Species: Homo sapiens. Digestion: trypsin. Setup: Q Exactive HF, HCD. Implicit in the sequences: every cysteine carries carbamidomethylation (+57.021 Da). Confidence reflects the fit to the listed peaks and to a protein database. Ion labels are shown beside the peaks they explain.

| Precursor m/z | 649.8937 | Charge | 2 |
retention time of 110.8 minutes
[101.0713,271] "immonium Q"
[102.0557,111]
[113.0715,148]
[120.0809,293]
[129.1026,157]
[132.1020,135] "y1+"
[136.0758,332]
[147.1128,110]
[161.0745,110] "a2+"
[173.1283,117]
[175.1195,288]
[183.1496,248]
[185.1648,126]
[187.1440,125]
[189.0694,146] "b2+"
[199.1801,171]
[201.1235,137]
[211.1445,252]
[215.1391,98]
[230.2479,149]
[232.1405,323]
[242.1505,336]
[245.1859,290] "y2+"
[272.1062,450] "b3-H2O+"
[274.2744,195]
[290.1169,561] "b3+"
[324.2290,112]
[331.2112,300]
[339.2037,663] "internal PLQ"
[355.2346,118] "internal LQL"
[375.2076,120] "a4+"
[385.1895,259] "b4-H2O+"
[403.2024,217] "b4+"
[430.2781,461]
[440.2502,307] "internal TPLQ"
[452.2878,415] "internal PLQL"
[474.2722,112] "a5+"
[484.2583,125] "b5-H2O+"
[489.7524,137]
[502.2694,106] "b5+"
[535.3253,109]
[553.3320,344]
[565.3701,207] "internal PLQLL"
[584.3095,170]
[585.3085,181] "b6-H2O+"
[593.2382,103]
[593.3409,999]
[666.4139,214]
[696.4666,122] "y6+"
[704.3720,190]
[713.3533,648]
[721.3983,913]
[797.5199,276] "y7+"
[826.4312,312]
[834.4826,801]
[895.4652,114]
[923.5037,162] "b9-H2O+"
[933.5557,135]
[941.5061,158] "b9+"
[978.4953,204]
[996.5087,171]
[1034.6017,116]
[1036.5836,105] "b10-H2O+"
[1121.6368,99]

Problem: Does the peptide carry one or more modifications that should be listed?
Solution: Nope.

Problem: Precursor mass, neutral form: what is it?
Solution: Computed: 1297.773 Da. Method: (m/z − 1.00728) × 2.

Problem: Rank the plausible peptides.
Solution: GMTLVTPLQLLL
Assignment confidence: 99%

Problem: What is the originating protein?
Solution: ATP-dependent RNA helicase A (DHX9, Q08211), residues 1058 to 1069.

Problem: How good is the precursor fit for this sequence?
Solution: The m/z should be 649.8912 in theory, so the error is +3.8 ppm.

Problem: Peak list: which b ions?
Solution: b2, b3, b4, b5 and b9.

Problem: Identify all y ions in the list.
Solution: y1, y2, y6 and y7.